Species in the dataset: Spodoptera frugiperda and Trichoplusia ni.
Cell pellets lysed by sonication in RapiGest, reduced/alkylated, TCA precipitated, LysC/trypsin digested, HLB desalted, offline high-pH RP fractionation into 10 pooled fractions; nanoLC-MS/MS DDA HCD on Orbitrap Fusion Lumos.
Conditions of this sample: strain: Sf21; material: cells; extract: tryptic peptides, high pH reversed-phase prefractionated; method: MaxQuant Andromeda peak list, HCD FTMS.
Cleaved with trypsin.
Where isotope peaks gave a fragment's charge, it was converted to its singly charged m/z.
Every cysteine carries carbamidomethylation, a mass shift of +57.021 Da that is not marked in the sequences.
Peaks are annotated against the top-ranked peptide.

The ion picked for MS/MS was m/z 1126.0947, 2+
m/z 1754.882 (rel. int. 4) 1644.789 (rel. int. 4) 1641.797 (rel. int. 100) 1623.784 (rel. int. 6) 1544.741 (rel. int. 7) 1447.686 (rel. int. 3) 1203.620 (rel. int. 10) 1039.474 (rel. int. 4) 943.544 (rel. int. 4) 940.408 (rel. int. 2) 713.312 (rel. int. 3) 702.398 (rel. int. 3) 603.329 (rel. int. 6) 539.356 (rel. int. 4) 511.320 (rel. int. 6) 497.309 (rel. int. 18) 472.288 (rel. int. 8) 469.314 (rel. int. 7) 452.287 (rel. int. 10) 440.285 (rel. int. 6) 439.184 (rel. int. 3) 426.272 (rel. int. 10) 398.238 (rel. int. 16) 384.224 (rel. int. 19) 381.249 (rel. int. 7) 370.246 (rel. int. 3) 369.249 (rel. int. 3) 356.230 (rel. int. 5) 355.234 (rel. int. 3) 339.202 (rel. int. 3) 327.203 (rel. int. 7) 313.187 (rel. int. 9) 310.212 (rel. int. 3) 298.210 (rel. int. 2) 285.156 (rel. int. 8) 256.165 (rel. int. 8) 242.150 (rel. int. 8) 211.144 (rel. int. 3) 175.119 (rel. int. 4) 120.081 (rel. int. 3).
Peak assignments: 175.12 (y1) | 211.14 (LP internal) | 242.15 (b3) | 256.17 (AAL internal) | 298.21 (ALL internal) | 313.19 (b4) | 355.23 (VAAL internal) | 356.23 (a5) | 369.25 (AALL internal) | 384.22 (b5) | 439.18 (PPED internal) | 469.31 (a6) | 472.29 (y4) | 497.31 (b6) | 603.33 (y5) | 702.40 (y6) | 943.54 (y8) | 1203.62 (y10) | 1447.69 (y12) | 1544.74 (y13) | 1623.78 (y14-H2O) | 1641.80 (y14) | 1754.88 (y15)
Call: AAVAALLPPEDMEQLVMPTVR
Est. probability: 99%
Other candidates: -
Chemical formula: C99H167N25O30S2
Calculated monoisotopic mass: 2250.1752 Da
Explained intensity: 71%
Bond coverage: 13 of 20
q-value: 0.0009
Specificity: one end was not made by the enzyme